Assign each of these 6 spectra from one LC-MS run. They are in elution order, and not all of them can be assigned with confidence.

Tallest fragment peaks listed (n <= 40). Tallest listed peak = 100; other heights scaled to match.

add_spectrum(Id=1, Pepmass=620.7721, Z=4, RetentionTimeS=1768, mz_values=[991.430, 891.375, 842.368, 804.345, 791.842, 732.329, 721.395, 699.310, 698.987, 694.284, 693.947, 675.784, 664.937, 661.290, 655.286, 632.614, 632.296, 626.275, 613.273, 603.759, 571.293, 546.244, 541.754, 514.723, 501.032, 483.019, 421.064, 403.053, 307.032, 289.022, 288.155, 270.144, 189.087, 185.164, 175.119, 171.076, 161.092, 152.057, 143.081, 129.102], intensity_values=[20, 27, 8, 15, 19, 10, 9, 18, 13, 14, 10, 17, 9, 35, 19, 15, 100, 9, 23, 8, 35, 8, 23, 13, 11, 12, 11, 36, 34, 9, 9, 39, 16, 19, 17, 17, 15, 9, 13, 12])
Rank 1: STVISGPGTGKGS[Phospho]QDHSGDPTSGDR (80%); else STVISGPGT[Phospho]GKGSQDHSGDPTSGDR (5%)
Protein's organism: Homo sapiens
Peak identities for the first candidate: 632.30: y6; 270.14: b3-H2O; 891.38: y9; 991.43: y21-H3PO4²⁺; 791.84: y16-H3PO4²⁺; 175.12: y1; 171.08: b2-H2O; 189.09: b2; 161.09: a2; 804.35: y8; 694.28: y21³⁺+i; 514.72: y10²⁺; 693.95: y21³⁺; 664.94: y20³⁺; 288.16: b3; 842.37: y17-H3PO4²⁺

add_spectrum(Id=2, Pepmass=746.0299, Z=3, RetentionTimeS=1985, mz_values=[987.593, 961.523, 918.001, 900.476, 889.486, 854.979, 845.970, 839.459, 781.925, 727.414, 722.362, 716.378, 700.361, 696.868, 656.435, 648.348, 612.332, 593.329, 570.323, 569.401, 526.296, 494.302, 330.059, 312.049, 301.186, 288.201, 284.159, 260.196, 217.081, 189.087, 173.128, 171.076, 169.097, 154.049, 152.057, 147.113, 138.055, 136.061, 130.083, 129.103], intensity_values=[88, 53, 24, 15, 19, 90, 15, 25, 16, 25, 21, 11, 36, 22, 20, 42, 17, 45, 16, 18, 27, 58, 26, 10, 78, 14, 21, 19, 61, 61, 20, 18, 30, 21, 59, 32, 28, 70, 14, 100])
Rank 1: SESGS[Phospho]PSAGGHSKPPHSPLVLK (75%); else SESGSPS[Phospho]AGGHSKPPHSPLVLK (10%)
Protein's organism: Homo sapiens
Peak identities for the first candidate: 129.10: y1-H2O; 854.98: y17²⁺; 987.59: y9; 217.08: b2; 189.09: a2; 494.30: y9²⁺; 961.52: y20-H3PO4²⁺; 147.11: y1; 727.41: y14²⁺; 918.00: y19-H3PO4²⁺; 656.44: y6; 260.20: y2; 889.49: y18-H3PO4²⁺; 569.40: y5; 845.97: y17-H2O²⁺

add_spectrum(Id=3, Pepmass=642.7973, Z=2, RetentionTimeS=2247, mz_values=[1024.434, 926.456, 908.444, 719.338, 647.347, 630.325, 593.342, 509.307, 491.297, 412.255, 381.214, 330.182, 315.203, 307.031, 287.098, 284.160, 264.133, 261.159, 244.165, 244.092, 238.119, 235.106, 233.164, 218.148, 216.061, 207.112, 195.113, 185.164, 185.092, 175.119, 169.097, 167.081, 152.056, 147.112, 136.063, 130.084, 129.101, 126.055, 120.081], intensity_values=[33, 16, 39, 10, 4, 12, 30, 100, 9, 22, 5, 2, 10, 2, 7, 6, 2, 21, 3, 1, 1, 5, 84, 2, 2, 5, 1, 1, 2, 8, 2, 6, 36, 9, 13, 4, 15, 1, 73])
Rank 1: LFS[Phospho]SSSSPPPAK (35%); else LFSSSSS[Phospho]PPPAK (25%); else LFSS[Phospho]SSSPPPAK (15%); else LFSSS[Phospho]SSPPPAK (15%)
Protein's organism: Homo sapiens
Peak identities for the first candidate: 509.31: y5; 233.16: a2; 120.08: immonium F; 1024.43: y10; 412.26: y4; 261.16: b2; 926.46: y10-H3PO4; 129.10: y1-H2O; 315.20: y3; 147.11: y1; 167.08: internal SP-H2O; 130.08: y1-NH3; 330.18: b3-H3PO4; 185.09: internal SP; 218.15: y2; 169.10: internal PA; 195.11: internal PP

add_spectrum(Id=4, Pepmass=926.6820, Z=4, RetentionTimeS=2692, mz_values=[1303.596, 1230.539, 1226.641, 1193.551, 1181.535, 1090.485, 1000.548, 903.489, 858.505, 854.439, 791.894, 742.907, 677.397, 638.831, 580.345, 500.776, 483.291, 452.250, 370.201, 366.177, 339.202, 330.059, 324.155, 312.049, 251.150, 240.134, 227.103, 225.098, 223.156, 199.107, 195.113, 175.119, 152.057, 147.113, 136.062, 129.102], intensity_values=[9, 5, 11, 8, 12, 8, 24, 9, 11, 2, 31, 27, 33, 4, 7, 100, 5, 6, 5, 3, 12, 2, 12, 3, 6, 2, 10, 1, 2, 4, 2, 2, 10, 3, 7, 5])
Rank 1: HLHS[Phospho]PGGLSLHSAPSSDSDSGGGGLSPEPPEPPPPAAK (60%); else HLHSPGGLS[Phospho]LHSAPSSDSDSGGGGLSPEPPEPPPPAAK (10%); else HLHSPGGLSLHS[Phospho]APSSDSDSGGGGLSPEPPEPPPPAAK (5%)
Peak identities for the first candidate: 500.78: y10²⁺; 677.40: y7; 1000.55: y10; 339.20: y7²⁺; 324.16: internal PEP; 1226.64: y12; 227.10: internal PE; 903.49: y9; 1303.60: b12; 1090.49: b24-H3PO4²⁺; 580.35: y6; 452.25: y9²⁺; 251.15: b2; 129.10: y1-H2O; 483.29: y5; 370.20: b3-H2O; 1230.54: b26-H2O²⁺; 638.83: b13-H3PO4²⁺; 199.11: internal PE-CO; 147.11: y1; 195.11: internal PP; 240.13: internal PAA; 223.16: a2; 225.10: internal HS

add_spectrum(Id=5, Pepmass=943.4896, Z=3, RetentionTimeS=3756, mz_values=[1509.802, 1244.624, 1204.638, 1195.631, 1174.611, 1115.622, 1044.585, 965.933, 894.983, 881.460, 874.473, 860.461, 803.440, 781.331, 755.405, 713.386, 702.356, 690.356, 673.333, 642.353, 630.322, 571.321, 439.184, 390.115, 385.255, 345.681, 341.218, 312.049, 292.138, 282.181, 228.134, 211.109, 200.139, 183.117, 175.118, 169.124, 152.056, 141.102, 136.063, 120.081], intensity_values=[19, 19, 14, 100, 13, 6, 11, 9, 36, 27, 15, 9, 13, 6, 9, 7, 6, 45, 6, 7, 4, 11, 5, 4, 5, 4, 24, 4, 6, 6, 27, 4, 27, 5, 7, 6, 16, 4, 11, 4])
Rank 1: NLLPAYRPNLS[Phospho]PPAEAGLALPPTGYR (90%)
Mods: phosphorylation on S11; Precursor error: +1.7 ppm; Intensity explained: 61%; Protein's organism: Homo sapiens
Peak identities: 1195.63: y23-H3PO4²⁺; 690.36: y6; 228.13: b2; 200.14: a2; 341.22: b3; 1244.62: y23²⁺; 1509.80: y15; 874.47: y8; 803.44: y7; 1044.59: y10; 755.41: y15²⁺; 175.12: y1; 1115.62: y11; 282.18: internal LPA; 673.33: y6-NH3; 211.11: b2-NH3; 345.68: y6²⁺

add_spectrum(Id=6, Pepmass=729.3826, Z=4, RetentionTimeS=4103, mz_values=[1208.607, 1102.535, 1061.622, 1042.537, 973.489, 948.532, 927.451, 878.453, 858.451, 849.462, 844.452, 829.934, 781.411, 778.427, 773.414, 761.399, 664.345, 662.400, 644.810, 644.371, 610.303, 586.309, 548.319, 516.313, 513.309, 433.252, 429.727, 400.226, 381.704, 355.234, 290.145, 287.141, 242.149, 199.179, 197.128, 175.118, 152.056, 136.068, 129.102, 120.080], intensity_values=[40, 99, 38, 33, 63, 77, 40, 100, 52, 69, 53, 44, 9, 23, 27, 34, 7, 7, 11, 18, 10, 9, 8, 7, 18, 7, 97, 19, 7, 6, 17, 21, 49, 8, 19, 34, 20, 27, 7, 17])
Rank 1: [Acetyl]-MILLQHAVLPPPKQPS[Phospho]PSPPMSVATR (95%)
Mods: acetylation on the N-terminus and phosphorylation on S16; Precursor error: +0.1 ppm; Intensity explained: 65%; Protein's organism: Homo sapiens
Peak identities: 878.45: y17-H3PO4²⁺; 429.73: y8²⁺; 948.53: b8; 849.46: b7; 858.45: y8; 242.15: internal LQ; 829.93: y16-H3PO4²⁺; 1208.61: y12-H3PO4; 927.45: y17²⁺; 1061.62: b9; 175.12: y1; 761.40: y7; 1042.54: y10; 778.43: b6; 287.14: b2; 400.23: b3; 513.31: b4; 781.41: y15-H3PO4²⁺; 548.32: internal PPPKQ; 664.35: y6; 355.23: internal LLQ

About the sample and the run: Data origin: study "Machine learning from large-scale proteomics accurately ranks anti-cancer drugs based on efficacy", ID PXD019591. Species: Homo sapiens. Experimental condition: material: cancer cell line. Proteolysis: trypsin. The instrument in this experiment was Q Exactive Plus.